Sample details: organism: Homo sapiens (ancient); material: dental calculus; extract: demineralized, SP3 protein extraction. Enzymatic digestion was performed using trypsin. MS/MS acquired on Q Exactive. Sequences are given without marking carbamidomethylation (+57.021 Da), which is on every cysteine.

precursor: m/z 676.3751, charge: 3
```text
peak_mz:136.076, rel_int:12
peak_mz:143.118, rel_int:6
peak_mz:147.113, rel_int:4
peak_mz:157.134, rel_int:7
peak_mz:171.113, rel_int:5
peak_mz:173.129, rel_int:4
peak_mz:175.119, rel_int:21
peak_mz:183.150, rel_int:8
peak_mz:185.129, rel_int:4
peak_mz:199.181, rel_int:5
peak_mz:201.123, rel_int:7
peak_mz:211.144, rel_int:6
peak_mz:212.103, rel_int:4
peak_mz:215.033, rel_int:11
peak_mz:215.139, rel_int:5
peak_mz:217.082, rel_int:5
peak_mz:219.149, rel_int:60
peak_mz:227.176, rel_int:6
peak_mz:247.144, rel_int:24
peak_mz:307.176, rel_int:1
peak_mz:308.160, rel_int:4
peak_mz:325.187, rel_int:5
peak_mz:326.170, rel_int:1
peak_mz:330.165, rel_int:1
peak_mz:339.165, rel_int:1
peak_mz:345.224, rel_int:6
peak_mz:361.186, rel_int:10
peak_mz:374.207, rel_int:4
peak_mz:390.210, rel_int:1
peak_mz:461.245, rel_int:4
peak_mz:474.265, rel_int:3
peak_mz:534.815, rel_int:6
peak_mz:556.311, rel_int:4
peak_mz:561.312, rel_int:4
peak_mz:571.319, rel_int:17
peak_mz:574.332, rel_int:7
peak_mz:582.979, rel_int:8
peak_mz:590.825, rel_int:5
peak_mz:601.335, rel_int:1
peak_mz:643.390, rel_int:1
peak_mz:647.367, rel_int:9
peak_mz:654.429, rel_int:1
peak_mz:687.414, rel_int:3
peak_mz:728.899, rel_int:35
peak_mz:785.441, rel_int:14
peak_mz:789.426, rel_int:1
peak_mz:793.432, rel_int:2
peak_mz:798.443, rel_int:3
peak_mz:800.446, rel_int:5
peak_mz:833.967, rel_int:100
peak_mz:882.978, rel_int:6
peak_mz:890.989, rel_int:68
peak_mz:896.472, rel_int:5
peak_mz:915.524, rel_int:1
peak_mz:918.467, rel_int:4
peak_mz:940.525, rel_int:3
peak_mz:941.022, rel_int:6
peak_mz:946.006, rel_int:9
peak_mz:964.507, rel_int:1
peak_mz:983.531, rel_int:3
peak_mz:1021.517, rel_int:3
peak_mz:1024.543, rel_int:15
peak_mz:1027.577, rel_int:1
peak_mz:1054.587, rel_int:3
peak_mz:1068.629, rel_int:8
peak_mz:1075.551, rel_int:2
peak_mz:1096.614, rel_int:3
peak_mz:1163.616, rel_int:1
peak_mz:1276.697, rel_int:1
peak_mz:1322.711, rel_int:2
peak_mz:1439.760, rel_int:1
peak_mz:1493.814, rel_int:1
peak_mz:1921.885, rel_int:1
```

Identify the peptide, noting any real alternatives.
FVNPLYIRPENIPEVAR
Posterior probability: 99%
Could also be: none in contention

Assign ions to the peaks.
136.076 (immonium Y), 143.118 (internal VA-CO), 171.113 (internal VA), 175.119 (y1), 183.150 (internal PL-CO), 211.144 (internal PL), 212.103 (internal NP), 219.149 (a2), 247.144 (b2), 308.160 (internal PEV-H2O), 325.187 (internal NPL), 326.170 (internal PEV), 345.224 (y3), 361.186 (b3), 374.207 (internal PLY), 474.265 (y4), 556.311 (y14(3+)), 571.319 (b5), 590.825 (y10(2+)), 643.390 (internal PLYIR), 647.367 (y11(2+)), 728.899 (b12(2+)), 785.441 (y13(2+)), 798.443 (y7), 833.967 (y14(2+)), 882.978 (b15-NH3(2+)), 890.989 (y15(2+)), 940.525 (y16(2+)), 941.022 (y16(2+) 13C), 1024.543 (y9), 1163.616 (y10-NH3), 1276.697 (y11-NH3), 1439.760 (b12-NH3)